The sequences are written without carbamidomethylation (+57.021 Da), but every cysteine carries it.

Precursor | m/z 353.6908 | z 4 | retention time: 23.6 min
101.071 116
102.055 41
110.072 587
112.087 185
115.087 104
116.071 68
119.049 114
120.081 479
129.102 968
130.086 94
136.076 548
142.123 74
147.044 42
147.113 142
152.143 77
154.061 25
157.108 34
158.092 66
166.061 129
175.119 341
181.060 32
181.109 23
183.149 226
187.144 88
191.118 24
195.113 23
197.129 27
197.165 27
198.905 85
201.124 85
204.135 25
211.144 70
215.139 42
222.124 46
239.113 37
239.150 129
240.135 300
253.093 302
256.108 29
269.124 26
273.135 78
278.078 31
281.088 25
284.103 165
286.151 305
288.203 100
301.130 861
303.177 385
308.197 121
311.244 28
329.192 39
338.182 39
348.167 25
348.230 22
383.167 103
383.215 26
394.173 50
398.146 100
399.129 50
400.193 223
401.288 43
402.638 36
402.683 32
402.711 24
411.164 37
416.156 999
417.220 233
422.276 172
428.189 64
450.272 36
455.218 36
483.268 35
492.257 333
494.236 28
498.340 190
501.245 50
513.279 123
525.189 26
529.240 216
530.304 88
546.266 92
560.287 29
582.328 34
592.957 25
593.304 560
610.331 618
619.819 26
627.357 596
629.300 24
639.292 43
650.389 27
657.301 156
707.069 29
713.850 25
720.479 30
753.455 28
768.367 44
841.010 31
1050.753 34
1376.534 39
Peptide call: YHDLQKPLNQR (prob. 99%)
PTMs: none
Elemental formula: C62H98N20O18
Precursor error: -1.9 ppm
Share of listed intensity explained: 55%
Backbone bonds with an ion: 9 of 10
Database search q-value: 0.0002
Organism: Schistosoma mansoni
Observed mass: 1410.734 Da
Residues whose order the peaks leave open: Y1-H2
Marked peaks: 101.071 imm(Q), 110.072 imm(H), 112.087 imm(R-NH3), 136.076 imm(Y), 157.108 y1-H2O, 158.092 y1-NH3, 175.119 y1, 183.149 internal PL-CO, 211.144 internal PL, 253.093 internal HD, 273.135 a2, 286.151 y2-NH3, 301.130 b2, 303.177 y2, 398.146 b3-H2O, 400.193 y3-NH3, 416.156 b3, 417.220 y3, 494.236 internal HDLQ, 501.245 a4, 513.279 y4-NH3, 529.240 b4, 530.304 y4, 610.331 y5-NH3, 627.357 y5, 629.300 a5, 639.292 b5-H2O, 657.301 b5, 768.367 b6-NH3

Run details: The sample material stems from Schistosoma mansoni. Recorded for this sample: material: esophageal fragment; time: adult, 45 days after mouse infection. Proteolysis: trypsin.